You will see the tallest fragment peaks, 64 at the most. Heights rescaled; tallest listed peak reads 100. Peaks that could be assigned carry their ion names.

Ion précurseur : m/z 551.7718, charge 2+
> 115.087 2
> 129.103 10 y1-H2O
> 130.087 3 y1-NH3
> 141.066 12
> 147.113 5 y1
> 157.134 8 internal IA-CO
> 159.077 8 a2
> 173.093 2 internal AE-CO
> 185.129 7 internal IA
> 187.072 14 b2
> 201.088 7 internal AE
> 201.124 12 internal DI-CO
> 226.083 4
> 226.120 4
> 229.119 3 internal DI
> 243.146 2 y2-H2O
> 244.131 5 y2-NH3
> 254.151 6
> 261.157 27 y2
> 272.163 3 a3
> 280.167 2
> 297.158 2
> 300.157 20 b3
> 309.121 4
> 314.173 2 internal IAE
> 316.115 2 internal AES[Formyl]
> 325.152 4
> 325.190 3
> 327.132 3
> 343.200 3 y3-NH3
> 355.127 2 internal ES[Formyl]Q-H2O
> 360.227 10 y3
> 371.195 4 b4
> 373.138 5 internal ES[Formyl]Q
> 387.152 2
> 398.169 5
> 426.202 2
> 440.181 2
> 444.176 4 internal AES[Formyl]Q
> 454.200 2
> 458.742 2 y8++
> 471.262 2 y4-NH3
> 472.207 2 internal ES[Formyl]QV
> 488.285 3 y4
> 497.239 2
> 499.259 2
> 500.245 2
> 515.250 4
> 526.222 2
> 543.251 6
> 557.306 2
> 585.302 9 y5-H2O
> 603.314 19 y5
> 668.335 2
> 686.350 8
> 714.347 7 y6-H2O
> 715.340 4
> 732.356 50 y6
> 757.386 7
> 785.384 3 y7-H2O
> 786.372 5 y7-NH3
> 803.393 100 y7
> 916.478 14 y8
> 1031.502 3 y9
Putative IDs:
#1 ADIAES[Formyl]QVNK, 0.90
Mods: formylation on S6
Formula: C45H75N13O19
Calculated monoisotopic mass: 1101.5302 Da
Precursor mass error: -1.1 ppm
Share of listed intensity explained: 79%
Neutral mass: 1101.529 Da
Stretches of unproven order: none

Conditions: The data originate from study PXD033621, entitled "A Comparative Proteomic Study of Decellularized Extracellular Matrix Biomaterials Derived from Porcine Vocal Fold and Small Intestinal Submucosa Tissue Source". organism=Sus scrofa. The sample: material: vocal fold; treatment: decellularized. Enzymatic digestion was performed using trypsin. For these measurements the instrument was Orbitrap Fusion.